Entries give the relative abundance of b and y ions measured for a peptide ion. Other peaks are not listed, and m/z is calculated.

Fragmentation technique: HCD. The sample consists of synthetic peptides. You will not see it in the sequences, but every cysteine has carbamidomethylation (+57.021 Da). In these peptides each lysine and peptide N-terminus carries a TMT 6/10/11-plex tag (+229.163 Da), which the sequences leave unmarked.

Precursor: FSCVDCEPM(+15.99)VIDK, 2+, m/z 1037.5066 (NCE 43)
[376.28,1.000] (y(1)+)
[377.24,0.380] (b(1)+)
[464.27,0.270] (b(2)+)
[474.28,0.020] (y(6)++)
[491.30,0.240] (y(2)+)
[604.39,0.180] (y(3)+)
[624.30,0.380] (b(3)+)
[703.46,0.070] (y(4)+)
[723.37,0.140] (b(4)+)
[838.40,0.550] (b(5)+)
[998.43,0.120] (b(6)+)
[1127.47,0.140] (b(7)+)
[1224.52,0.030] (b(8)+)

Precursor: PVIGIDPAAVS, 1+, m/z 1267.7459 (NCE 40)
[327.22,0.090] (b(1)+)
[426.29,1.000] (b(2)+)
[539.38,0.330] (b(3)+)
[596.40,0.470] (b(4)+)
[709.48,0.060] (b(5)+)
[824.51,0.160] (b(6)+)
[992.60,0.010] (b(8)+)

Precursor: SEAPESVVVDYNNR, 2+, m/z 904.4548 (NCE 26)
[175.12,0.120] (y(1)+)
[289.16,0.550] (y(2)+)
[317.20,0.150] (b(1)+)
[403.20,0.030] (y(3)+)
[446.24,0.500] (b(2)+)
[517.28,0.700] (b(3)+)
[566.27,1.000] (y(4)+)
[614.33,0.020] (b(4)+)
[681.30,0.090] (y(5)+)
[743.38,0.160] (b(5)+)
[780.36,0.090] (y(6)+)
[830.41,0.080] (b(6)+)
[879.43,0.100] (y(7)+)
[929.48,0.180] (b(7)+)
[978.50,0.030] (y(8)+)
[1028.55,0.180] (b(8)+)
[1065.53,0.110] (y(9)+)
[1127.61,0.160] (b(9)+)
[1194.57,0.020] (y(10)+)
[1242.64,0.760] (b(10)+)
[1291.63,0.410] (y(11)+)
[1362.66,0.200] (y(12)+)
[1491.71,0.060] (y(13)+)
[1519.75,0.030] (b(12)+)
[1633.79,0.040] (b(13)+)

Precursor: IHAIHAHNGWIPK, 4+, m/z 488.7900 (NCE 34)
[237.17,0.310] (y(2)++)
[240.66,0.030] (b(2)++)
[276.18,0.030] (b(3)++)
[343.25,0.040] (b(1)+)
[375.22,0.050] (b(8)+++)
[376.28,0.220] (y(1)+)
[394.22,0.110] (b(9)+++)
[401.25,0.040] (b(5)++)
[436.77,0.040] (b(6)++)
[456.25,0.080] (b(10)+++)
[473.33,1.000] (y(2)+)
[480.31,0.050] (b(2)+)
[493.94,0.020] (b(11)+++)
[505.30,0.070] (b(7)++)
[551.35,0.070] (b(3)+)
[562.32,0.110] (b(8)++)
[586.41,0.020] (y(3)+)
[590.83,0.400] (b(9)++)
[664.43,0.060] (b(4)+)
[683.87,0.090] (b(10)++)
[740.41,0.010] (b(11)++)
[801.49,0.030] (b(5)+)
[872.53,0.030] (b(6)+)

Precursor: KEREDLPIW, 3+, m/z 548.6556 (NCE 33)
[205.10,0.500] (y(1)+)
[318.18,0.023] (y(2)+)
[415.23,0.068] (y(3)+)
[501.31,0.023] (b(4)++)
[528.32,0.068] (y(4)+)
[558.82,1.000] (b(5)++)
[615.37,0.568] (b(6)++)
[663.89,0.546] (b(7)++)
[720.43,0.773] (b(8)++)

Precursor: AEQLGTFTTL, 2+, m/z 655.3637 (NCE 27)
[132.10,0.093] (y(1)+)
[233.15,0.860] (y(2)+)
[334.20,0.186] (y(3)+)
[558.31,0.302] (b(3)+)
[671.39,0.326] (b(4)+)
[728.41,0.291] (b(5)+)
[829.46,1.000] (b(6)+)
[976.53,0.802] (b(7)+)
[1077.58,0.558] (b(8)+)

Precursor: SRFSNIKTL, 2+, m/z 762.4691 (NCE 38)
[317.20,0.220] (b(1)+)
[473.30,0.500] (b(2)+)
[590.41,0.550] (y(3)+)
[604.37,0.160] (y(8)++)
[620.37,0.090] (b(3)+)
[646.40,1.000] (b(7)++)
[696.92,0.480] (b(8)++)
[703.49,0.200] (y(4)+)
[707.40,0.130] (b(4)+)
[817.53,0.120] (y(5)+)
[821.45,0.260] (b(5)+)
[904.57,0.240] (y(6)+)
[934.53,0.240] (b(6)+)
[1051.63,0.370] (y(7)+)
[1207.74,0.080] (y(8)+)